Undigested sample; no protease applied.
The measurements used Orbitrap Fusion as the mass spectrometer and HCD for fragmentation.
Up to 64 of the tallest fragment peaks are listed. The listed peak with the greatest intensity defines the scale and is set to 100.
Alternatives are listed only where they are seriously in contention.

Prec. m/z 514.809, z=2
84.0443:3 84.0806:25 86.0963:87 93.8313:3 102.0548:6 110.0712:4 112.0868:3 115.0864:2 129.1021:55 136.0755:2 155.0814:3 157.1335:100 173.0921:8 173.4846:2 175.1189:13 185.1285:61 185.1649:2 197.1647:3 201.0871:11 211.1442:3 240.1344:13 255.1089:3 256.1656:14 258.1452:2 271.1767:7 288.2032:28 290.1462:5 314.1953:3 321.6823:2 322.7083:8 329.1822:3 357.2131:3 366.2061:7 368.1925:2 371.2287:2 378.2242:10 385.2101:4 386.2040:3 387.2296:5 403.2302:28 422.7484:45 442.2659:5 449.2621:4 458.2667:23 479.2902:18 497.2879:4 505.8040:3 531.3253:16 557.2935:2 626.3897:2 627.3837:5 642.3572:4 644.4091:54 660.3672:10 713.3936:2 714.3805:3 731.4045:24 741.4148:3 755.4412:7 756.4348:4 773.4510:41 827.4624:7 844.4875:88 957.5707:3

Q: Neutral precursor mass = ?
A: Neutral mass: 1027.603 Da; formula: (m/z − 1.00728) × 2.

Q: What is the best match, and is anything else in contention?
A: ALAEKLDRL
Chance of being right: 0.95

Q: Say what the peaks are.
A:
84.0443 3 immonium E-H2O
84.0806 25 immonium K-NH3
86.0963 87 immonium L/I
93.8313 3 ?
102.0548 6 immonium E
110.0712 4 ?
112.0868 3 immonium R-NH3
115.0864 2 ?
129.1021 55 ?
136.0755 2 ?
155.0814 3 ?
157.1335 100 a2
173.0921 8 int(AE-CO)
173.4846 2 ?
175.1189 13 ?
185.1285 61 b2
185.1649 2 ?
197.1647 3 ?
201.0871 11 int(AE)
211.1442 3 ?
240.1344 13 int(EK-H2O)
255.1089 3 ?
256.1656 14 b3
258.1452 2 int(EK)
271.1767 7 y2-NH3
288.2032 28 y2
290.1462 5 ?
314.1953 3 y5-NH3(2+)
321.6823 2 ?
322.7083 8 y5(2+)
329.1822 3 int(AEK)
357.2131 3 a4
366.2061 7 ?
368.1925 2 ?
371.2287 2 int(EKL)
378.2242 10 y6-H2O(2+)
385.2101 4 b4
386.2040 3 y3-NH3
387.2296 5 y6(2+)
403.2302 28 y3
422.7484 45 y7(2+)
442.2659 5 int(LAEK)
449.2621 4 b8(2+)
458.2667 23 ?
479.2902 18 y8(2+)
497.2879 4 ?
505.8040 3 parent-H2O(2+)
531.3253 16 ?
557.2935 2 ?
626.3897 2 b6
627.3837 5 y5-NH3
642.3572 4 ?
644.4091 54 y5
660.3672 10 ?
713.3936 2 ?
714.3805 3 ?
731.4045 24 ?
741.4148 3 b7
755.4412 7 y6-H2O
756.4348 4 ?
773.4510 41 y6
827.4624 7 y7-NH3
844.4875 88 y7
957.5707 3 y8

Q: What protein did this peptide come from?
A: Protein KRBA1 (KRBA1, A5PL33), residues 809 to 817.

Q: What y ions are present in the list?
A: y2, y3, y5, y6, y7 and y8.

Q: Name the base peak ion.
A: The ion observed at m/z 157.1335 is a2. It represents the first 2 residues (AL), charge 1+, minus CO.